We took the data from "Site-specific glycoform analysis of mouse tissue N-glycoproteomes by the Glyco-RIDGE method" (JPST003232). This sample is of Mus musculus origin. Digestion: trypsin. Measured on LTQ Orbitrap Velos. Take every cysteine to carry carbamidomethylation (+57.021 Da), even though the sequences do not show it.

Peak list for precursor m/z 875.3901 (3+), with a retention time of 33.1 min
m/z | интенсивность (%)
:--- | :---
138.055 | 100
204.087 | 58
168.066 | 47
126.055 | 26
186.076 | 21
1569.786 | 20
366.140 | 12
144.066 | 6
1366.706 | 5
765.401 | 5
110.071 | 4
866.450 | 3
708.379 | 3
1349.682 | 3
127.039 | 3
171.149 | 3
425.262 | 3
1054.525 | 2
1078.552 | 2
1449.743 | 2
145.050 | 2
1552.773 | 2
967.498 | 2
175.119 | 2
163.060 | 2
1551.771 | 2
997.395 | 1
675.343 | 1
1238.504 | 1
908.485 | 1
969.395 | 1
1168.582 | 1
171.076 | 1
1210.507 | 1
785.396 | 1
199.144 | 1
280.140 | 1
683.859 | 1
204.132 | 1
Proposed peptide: VVN(+1257.45)STTGPGEHLR
Assignment confidence: fairly confident, 90%
Other candidates: none
Modifications: an N-glycan of composition HexNAc3Hex4 on N3; Elemental formula: C105H174N22O55; Precursor mass error: -0.4 ppm; Backbone bonds with an ion: 8 of 12; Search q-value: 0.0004; Source protein: Thrombospondin-1 (Thbs1, P35441); Location: 1065-1077; Species: Mus musculus; Neutral mass: 2623.148 Da
Assigned peaks: 138.055 oxonium HexNAc fragment | 204.087 oxonium HexNAc | 168.066 oxonium HexNAc-2H2O | 186.076 oxonium HexNAc-H2O | 1569.786 Y1 | 366.140 oxonium HexHexNAc | 144.066 oxonium HexNAc fragment | 1366.706 Y0 | 765.401 y7 | 110.071 imm. H | 866.450 y8 | 708.379 y6 | 171.149 a2 | 425.262 y3 | 1054.525 y10 | 967.498 y9 | 175.119 y1 | 1168.582 y11 | 785.396 Y1(2+) | 199.144 b2 | 683.859 Y0(2+)